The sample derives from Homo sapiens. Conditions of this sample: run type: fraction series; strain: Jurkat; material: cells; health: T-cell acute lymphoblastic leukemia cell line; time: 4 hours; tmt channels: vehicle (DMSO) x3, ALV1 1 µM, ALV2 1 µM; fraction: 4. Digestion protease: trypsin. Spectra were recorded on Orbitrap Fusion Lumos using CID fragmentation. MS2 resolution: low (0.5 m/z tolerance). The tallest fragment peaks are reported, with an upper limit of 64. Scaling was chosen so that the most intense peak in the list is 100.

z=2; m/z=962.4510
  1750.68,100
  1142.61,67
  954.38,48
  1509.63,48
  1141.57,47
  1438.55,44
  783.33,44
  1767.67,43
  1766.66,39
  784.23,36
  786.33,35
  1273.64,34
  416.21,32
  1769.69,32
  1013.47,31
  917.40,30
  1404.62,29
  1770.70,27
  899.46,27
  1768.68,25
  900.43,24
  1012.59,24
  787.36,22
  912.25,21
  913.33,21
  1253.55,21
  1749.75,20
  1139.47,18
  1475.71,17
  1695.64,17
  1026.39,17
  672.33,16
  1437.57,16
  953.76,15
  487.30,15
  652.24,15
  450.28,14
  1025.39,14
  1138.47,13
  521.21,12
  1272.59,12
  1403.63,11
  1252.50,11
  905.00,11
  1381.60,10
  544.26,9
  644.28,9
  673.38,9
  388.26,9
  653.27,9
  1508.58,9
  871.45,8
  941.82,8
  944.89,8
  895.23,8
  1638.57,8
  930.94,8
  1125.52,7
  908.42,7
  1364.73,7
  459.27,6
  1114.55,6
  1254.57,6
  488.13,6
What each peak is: [(450.28, "y3 +C(cam)DR"), (521.21, "y4 +A"), (652.24, "y5 +M"), (783.33, "y6 +M"), (912.25, "y7 +E"), (1025.39, "y8 +L"), (1138.47, "y9 +L"), (1252.50, "y10 +N"), (1437.57, "y12 +GQ"), (1508.58, "y13 +A"), (416.21, "b2 +(tmt)-GE"), (487.30, "b3 +A"), (544.26, "b4 +G"), (672.33, "b5 +Q"), (786.33, "b6 +N"), (899.46, "b7 +L"), (1012.59, "b8 +L"), (1141.57, "b9 +E"), (1272.59, "b10 +M"), (1403.63, "b11 +M"), (1749.75, "b14 +AC(cam)D"), (895.23, "y7-NH3"), (388.26, "a2"), (459.27, "a3"), (644.28, "a5"), (871.45, "a7"), (953.76, "precursor-H2O²⁺"), (954.38, "precursor-NH3²⁺"), (488.13, "b3 13C"), (673.38, "b5 13C"), (787.36, "b6 13C")]
Peptide matches:
1. (tmt)-GEAGQNLLEMMAC(cam)DR: confident
Modifications: a TMT 6/10/11-plex tag on the N-terminus and carbamidomethylation on C13 | Elemental formula: C74[13C]4H131N22[15N]O27S3 | Matched intensity: 41% | Bond coverage: 12 of 14 | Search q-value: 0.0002 | Measured neutral mass: 1922.887 Da | Residues whose order the peaks leave open: G1-E2, C13-D14